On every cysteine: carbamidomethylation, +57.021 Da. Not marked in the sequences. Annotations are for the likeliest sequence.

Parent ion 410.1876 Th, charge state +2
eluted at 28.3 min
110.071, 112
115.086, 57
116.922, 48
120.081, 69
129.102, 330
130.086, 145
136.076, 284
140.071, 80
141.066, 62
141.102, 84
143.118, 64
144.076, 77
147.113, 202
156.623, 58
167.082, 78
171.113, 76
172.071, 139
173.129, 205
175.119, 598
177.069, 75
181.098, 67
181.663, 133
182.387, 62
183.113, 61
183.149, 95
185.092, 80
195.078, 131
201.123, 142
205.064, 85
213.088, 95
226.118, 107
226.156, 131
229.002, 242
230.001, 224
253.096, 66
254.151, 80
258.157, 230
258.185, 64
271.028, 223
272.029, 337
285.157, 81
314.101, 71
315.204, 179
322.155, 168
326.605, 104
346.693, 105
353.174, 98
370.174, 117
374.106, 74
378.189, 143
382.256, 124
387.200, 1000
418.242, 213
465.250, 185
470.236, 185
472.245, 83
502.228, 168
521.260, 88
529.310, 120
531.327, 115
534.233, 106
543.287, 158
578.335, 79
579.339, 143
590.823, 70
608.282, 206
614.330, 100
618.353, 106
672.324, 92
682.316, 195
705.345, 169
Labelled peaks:
m/z 175.119: y1
m/z 387.200: y3
m/z 502.228: y4
m/z 672.324: y6
m/z 205.064: b2
m/z 370.174: y3-17
m/z 141.066: b2-64
m/z 254.151: b3-64
m/z 177.069: a2
m/z 378.189: precursor-64^2+
Match: M[Oxidation]GLDPDR [high]
Modifications: oxidation on M1; Calculated monoisotopic mass: 818.3593 Da; Share of listed intensity explained: 23%; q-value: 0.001; Source protein: GMP reductase (guaB1, P9WKI3); Order taken from the database: P5-D6

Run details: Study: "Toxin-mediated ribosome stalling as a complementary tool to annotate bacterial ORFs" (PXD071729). In terms of species, the sample is from Mycobacterium tuberculosis H37Rv. Cultures induced with anhydrotetracycline 36 h, labelled with azidohomoalanine 12 h; newly synthesized proteins captured on alkyne click-chemistry resin, on-column trypsin digestion; label-free LC-MS/MS on Orbitrap Eclipse. The protease here was trypsin. For these measurements the instrument was Orbitrap Eclipse.